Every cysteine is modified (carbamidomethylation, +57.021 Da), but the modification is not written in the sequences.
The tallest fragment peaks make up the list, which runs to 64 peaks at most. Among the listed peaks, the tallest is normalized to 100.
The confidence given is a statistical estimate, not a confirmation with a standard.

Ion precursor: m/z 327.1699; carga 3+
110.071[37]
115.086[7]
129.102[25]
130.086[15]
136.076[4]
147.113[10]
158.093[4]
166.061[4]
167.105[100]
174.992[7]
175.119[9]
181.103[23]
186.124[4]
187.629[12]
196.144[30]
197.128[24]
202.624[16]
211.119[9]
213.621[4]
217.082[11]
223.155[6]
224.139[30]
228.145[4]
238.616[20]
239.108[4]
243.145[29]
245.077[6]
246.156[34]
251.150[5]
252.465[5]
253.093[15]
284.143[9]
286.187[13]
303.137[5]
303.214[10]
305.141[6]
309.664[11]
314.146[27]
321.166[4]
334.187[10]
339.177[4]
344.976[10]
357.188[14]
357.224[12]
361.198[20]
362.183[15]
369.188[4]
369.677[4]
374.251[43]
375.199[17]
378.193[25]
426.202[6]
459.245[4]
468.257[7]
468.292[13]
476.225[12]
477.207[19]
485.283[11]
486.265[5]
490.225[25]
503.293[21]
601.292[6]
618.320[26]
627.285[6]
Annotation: 110.07 (immonium H); 129.10 (y1-H2O+); 130.09 (y1-NH3+); 147.11 (y1+); 187.63 (y3++); 197.13 (a2+); 239.11 (b4++); 243.15 (y4-H2O++); 252.47 (y6+++); 286.19 (y2-NH3+); 303.21 (y2+); 309.66 (y5++); 321.17 (prec-H2O+++); 334.19 (a3+); 339.18 (int. EAR-H2O); 357.19 (int. EAR); 357.22 (y3-NH3+); 362.18 (b3+); 369.19 (y6-H2O++); 369.68 (y6-NH3++); 374.25 (y3+); 378.19 (y6++); 477.21 (b4+); 485.28 (y4-H2O+); 486.27 (y4-NH3+); 503.29 (y4+); 601.29 (y5-NH3+); 618.32 (y5+)
Candidates, best first:
#1 [-17.0265]-QLHDEARK, 0.99
Formula: C41H66N14O14; Calculated mass: 978.4883 Da; Share of listed intensity explained: 45%; Bond coverage: 6 of 7; Protein: Vinculin (VCL, P18206); Precursor neutral mass: 978.488 Da

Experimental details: Biological source: Homo sapiens. Sample details: clinical group: histologically normal; time: adult; material: urinary bladder; extract: basic reversed-phase peptide fractionation; method: basic reversed-phase fractionation, LTQ Orbitrap Elite; fraction: 10. The protease here was trypsin. Fragmentation | HCD.